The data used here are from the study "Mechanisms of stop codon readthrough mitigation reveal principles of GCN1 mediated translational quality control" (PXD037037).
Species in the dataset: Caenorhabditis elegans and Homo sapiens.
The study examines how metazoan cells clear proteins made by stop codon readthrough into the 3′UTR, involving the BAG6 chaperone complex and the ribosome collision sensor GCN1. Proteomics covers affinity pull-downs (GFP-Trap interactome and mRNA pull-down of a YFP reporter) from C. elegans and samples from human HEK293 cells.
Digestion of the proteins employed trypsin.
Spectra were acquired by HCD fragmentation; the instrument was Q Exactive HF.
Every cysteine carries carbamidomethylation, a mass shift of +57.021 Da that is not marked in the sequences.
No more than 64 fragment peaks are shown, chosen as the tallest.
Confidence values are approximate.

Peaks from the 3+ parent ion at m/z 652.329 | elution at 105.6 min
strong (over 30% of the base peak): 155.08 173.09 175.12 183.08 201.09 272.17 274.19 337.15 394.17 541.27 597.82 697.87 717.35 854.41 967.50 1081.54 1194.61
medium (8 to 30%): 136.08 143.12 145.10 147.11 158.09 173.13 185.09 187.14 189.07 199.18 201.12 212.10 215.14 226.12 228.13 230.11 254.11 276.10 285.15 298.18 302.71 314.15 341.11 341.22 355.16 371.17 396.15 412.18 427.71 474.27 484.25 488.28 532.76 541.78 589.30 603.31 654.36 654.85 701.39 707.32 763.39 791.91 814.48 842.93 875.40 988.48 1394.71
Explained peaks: y1-NH3 at 158.09 | a2 at 173.09 | int. SL-CO at 173.13 | y1 at 175.12 | b2-H2O at 183.08 | int. GM at 189.07 | b2 at 201.09 | int. SL at 201.12 | int. ATG-H2O at 212.10 | int. IN at 228.13 | int. ATG at 230.11 | b3-H2O at 254.11 | y2 at 274.19 | int. GMS at 276.10 | int. LIN at 341.22 | b4-H2O at 355.16 | b5-H2O at 412.18 | y7++ at 427.71 | y4 at 474.27 | y8++ at 484.25 | y9-NH3++ at 532.76 | y9++ at 541.27 | y10-NH3++ at 589.30 | y10++ at 597.82 | y5 at 603.31 | y11++ at 654.36 | y12++ at 697.87 | y6 at 717.35 | y13++ at 763.39 | y14++ at 791.91 | y7 at 854.41 | y8 at 967.50 | b10 at 988.48 | y9 at 1081.54 | y10 at 1194.61
Best match: EAATGMSLINLHNEAEVR - 0.99
PTMs: none | Chemical formula: C81H135N25O29S | Matched intensity: 67% | Cleavages seen: 14 of 17 | Stretches of unproven order: E1-A2, A3-T4, A15-E16